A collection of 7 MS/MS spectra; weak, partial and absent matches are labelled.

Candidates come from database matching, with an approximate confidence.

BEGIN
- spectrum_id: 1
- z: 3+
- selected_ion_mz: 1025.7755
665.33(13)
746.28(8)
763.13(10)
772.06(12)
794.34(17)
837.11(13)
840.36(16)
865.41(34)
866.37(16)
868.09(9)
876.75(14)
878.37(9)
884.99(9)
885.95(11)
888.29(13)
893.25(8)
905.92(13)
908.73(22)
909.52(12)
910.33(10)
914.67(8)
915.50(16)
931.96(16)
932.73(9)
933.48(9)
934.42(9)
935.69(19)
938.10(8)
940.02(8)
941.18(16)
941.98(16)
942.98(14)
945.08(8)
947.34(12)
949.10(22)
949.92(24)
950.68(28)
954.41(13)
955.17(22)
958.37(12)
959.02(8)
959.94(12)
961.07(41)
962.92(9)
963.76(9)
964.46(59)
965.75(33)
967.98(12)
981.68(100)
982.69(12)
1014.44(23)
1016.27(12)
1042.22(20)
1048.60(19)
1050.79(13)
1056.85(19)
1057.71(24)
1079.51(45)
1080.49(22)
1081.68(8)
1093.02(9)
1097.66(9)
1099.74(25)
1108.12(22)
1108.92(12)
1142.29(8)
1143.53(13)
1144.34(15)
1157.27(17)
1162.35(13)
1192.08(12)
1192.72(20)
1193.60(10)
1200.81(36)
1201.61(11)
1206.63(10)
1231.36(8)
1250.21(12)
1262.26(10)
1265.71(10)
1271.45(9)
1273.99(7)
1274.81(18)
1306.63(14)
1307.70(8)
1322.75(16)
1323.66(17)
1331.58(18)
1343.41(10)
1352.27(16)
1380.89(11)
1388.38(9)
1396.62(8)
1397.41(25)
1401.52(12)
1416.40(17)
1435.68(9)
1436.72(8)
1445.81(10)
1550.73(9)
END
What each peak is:
665.33 y5
746.28 b7-NH3
794.34 y6
865.41 y7
866.37 y7 isotope
878.37 b8
947.34 b9-H3PO4
949.92 b17-H3PO4^2
964.46 y8
1056.85 b18^2 or b19-H3PO4^2
1079.51 y9
1080.49 y9 isotope
1099.74 y18^2
1157.27 y19^2 or b21-H3PO4^2
1192.72 y20^2 or y10
1200.81 y21-H3PO4^2
1273.99 y22-H3PO4^2
1306.63 y11
1307.70 y11 isotope
1352.27 b24-H3PO4^2
1397.41 b12
1435.68 y12
1436.72 y12 isotope
1445.81 y24^2
1550.73 y13
Shortlist:
1) GQMNFNADS[Phospho]SQHKDENIDVAENLYQK [60%]
2) GQMNFNADSS[Phospho]QHKDENIDVAENLYQK [40%]
The fragments leave the site open.
Measured neutral mass: 3074.305 Da

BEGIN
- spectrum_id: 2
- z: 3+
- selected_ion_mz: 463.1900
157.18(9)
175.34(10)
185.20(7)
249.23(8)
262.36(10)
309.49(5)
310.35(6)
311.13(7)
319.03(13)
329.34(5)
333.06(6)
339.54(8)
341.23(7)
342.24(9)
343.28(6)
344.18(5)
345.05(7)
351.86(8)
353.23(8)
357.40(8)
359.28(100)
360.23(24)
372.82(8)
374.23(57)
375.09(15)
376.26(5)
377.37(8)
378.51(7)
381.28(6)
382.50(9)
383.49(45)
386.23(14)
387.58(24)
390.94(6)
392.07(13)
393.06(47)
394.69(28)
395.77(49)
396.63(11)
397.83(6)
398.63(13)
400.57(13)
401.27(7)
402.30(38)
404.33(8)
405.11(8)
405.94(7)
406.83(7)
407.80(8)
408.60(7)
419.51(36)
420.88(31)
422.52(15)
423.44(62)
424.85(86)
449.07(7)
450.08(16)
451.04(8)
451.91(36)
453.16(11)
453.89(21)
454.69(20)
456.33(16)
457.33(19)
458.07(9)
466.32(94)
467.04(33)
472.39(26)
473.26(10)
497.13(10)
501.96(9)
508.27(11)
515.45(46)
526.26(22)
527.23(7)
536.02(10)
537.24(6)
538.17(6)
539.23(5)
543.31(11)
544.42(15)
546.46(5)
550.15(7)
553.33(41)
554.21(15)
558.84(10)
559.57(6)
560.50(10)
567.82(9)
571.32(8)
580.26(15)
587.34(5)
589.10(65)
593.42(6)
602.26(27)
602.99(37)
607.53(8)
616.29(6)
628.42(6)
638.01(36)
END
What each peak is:
342.24 b7-H3PO4^2
359.28 y3-H2O
360.23 y3-H2O isotope
377.37 y3
387.58 y6^2
423.44 y7^2
451.91 y8^2
526.26 b5-NH3
527.23 b5-NH3 isotope
543.31 b5
Shortlist:
1) QEVEGAS[Phospho]TEAMR [75%]
2) QEVEGAST[Phospho]EAMR [15%]
The fragments leave the site open.
Measured neutral mass: 1386.548 Da

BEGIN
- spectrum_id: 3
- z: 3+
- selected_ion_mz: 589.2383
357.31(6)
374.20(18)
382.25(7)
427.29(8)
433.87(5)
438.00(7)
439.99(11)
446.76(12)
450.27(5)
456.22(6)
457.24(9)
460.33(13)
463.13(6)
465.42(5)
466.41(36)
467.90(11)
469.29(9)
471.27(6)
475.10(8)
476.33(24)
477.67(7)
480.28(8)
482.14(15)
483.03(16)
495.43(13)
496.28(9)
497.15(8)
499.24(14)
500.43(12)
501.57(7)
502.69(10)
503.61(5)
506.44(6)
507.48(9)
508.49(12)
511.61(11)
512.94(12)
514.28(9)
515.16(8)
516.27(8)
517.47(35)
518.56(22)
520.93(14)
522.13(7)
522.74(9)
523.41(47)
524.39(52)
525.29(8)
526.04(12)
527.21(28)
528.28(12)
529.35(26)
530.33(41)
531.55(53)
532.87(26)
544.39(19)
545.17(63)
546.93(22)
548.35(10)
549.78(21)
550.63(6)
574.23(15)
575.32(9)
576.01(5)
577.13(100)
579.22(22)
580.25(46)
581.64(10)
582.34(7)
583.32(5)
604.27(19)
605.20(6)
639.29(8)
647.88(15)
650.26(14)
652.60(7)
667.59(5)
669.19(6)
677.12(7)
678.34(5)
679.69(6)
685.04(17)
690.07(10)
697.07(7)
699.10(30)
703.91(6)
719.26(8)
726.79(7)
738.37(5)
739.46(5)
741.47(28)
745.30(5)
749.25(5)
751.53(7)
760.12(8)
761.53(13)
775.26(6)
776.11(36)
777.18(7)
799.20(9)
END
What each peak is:
374.20 y3
517.47 y9^2
524.39 b9^2
531.55 b14^3
581.64 b10^2 or y10^2
604.27 y5 or b5
647.88 b12-H3PO4^2
650.26 y11^2
719.26 y6
776.11 y7
777.18 y7 isotope
Shortlist:
1) ADLS[Phospho]HKEEGDDDQAR [99%]
Molecular formula: C66H105N22O33P
Precursor mass error: -1.2 ppm
Measured neutral mass: 1764.693 Da
Order not fixed by the main ion series: A1-S4, H5-K6, Q13-A14

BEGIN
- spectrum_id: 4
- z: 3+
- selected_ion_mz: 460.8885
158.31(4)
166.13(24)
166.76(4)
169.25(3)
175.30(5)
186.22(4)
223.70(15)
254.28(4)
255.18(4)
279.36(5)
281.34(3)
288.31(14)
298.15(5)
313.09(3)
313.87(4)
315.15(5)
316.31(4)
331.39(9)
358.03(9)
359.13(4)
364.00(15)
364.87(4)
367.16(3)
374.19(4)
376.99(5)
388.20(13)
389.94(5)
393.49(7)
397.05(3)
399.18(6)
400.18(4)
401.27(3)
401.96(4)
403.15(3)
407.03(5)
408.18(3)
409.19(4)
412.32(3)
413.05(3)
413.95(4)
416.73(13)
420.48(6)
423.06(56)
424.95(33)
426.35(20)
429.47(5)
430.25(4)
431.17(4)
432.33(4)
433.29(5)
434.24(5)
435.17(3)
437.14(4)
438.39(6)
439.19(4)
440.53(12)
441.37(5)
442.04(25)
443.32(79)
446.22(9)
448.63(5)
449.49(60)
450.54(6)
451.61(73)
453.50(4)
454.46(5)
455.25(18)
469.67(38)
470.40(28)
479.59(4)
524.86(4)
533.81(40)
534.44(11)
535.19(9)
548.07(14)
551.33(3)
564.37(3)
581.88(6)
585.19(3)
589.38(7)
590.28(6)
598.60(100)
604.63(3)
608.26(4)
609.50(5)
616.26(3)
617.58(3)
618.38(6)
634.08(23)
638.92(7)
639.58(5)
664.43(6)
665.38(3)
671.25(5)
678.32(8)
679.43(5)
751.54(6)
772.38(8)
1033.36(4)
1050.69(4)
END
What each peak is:
166.13 y2^2
186.22 b2
223.70 y3^2
288.31 y4^2
315.15 b3
331.39 y2
388.20 y6^2
423.06 y10^3
443.32 b4
446.22 y3
455.25 prec-H2O^3
469.67 y7^2
533.81 y8^2
598.60 y9^2
634.08 y10^2
Shortlist:
1) NAEKYAEEDRR [90%]
Molecular formula: C56H89N19O22
Precursor mass error: +0.5 ppm
Measured neutral mass: 1379.644 Da
Order not fixed by the main ion series: A6-E7

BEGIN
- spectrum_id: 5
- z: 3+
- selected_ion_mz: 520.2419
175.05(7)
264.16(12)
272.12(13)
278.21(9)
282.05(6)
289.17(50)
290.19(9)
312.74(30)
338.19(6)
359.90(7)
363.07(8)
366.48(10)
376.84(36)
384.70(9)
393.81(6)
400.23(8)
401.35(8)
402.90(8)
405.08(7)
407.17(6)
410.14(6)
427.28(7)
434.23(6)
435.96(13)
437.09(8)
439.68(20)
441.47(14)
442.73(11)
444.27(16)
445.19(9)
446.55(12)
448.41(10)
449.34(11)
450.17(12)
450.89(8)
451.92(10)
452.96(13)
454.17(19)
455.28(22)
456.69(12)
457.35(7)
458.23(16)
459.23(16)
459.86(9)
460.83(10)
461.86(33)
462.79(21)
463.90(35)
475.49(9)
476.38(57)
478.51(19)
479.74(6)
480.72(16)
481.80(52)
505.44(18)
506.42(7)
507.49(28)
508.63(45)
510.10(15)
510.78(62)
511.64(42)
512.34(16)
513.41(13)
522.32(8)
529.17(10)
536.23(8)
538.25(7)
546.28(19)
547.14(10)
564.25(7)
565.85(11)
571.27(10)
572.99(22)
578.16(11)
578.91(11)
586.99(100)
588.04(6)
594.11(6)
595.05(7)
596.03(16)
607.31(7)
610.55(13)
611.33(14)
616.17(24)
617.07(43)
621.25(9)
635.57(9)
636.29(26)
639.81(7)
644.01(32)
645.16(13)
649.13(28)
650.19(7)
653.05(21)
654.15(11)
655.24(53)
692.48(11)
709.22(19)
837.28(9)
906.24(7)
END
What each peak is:
175.05 y1
289.17 y2
312.74 b5-H3PO4^2
376.84 b6-H3PO4^2
400.23 y3-H2O
458.23 b7-H3PO4^2
507.49 b7^2
522.32 b8-H3PO4^2
538.25 b4-NH3
546.28 y4
571.27 b8^2
586.99 b9-H3PO4^2
644.01 b10-H3PO4^2
709.22 y5
837.28 y6
Shortlist:
1) LRRES[Phospho]QYQENR [99%]
Molecular formula: C60H100N23O24P
Precursor mass error: -0.7 ppm
Measured neutral mass: 1557.704 Da
Order not fixed by the main ion series: L1-S5

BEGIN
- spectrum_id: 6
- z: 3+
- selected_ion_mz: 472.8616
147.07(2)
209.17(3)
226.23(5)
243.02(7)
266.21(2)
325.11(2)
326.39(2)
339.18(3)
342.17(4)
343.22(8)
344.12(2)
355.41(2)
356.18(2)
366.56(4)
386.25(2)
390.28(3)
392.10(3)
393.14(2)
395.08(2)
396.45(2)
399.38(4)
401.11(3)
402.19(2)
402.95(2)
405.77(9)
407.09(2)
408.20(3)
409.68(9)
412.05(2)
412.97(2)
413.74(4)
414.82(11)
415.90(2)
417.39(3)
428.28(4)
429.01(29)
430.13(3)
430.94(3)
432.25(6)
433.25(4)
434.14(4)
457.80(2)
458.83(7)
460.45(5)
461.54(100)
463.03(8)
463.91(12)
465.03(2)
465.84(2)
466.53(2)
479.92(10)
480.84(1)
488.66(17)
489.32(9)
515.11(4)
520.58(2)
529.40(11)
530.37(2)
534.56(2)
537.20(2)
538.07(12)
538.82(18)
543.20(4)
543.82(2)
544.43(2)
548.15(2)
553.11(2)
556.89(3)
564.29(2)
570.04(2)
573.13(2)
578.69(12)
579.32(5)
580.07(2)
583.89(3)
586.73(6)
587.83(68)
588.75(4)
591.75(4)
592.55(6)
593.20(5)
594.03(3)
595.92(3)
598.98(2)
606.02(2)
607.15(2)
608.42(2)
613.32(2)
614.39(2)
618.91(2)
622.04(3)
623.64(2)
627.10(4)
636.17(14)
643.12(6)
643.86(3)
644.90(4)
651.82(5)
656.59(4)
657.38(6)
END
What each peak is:
409.68 b3
538.82 b4
578.69 y9-H2O^2
587.83 y9^2
Shortlist:
1) ELS[Phospho]EM[Oxidation]QAELDR [85%]
2) something else [15%]
Molecular formula: C53H90N15O26PS
Precursor mass error: -0.7 ppm
Measured neutral mass: 1415.563 Da
Order not fixed by the main ion series: E1-L2, M5-R11

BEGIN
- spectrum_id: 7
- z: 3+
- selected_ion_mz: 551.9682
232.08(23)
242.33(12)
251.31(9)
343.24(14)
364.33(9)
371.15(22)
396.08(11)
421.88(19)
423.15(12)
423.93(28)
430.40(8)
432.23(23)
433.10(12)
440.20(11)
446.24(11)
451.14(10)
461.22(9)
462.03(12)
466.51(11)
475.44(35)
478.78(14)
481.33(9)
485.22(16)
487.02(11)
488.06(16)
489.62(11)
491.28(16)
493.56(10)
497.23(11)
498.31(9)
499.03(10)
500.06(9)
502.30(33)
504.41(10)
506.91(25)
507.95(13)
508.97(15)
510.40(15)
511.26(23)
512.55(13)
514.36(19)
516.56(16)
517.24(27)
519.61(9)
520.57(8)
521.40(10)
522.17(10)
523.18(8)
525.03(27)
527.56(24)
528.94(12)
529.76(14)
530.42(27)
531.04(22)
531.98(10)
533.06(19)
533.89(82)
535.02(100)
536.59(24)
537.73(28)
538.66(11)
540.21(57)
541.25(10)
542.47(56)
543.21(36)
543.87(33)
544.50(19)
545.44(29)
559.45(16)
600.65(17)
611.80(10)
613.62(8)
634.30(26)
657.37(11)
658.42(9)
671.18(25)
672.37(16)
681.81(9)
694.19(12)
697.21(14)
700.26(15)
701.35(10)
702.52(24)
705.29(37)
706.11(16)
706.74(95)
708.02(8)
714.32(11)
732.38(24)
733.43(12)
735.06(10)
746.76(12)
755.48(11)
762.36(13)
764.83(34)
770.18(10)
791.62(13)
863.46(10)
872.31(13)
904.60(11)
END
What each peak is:
343.24 b4
440.20 b5
529.76 y9^2
543.87 b11-H3PO4^2
706.74 y12^2 or y13-H3PO4^2
755.48 y13^2
Shortlist:
1) SGPTPRPAPS[Phospho]RLIPK [95%]
Molecular formula: C70H121N22O22P
Precursor mass error: +3.9 ppm
Measured neutral mass: 1652.883 Da
Order not fixed by the main ion series: S1-G2, P3-T4, P7-K15

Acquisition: The sample derives from Mus musculus. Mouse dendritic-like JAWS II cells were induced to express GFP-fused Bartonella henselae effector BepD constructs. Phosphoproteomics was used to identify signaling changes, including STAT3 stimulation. Instrument for these spectra: LTQ Orbitrap Elite. MS2 resolution: low (0.5 m/z tolerance).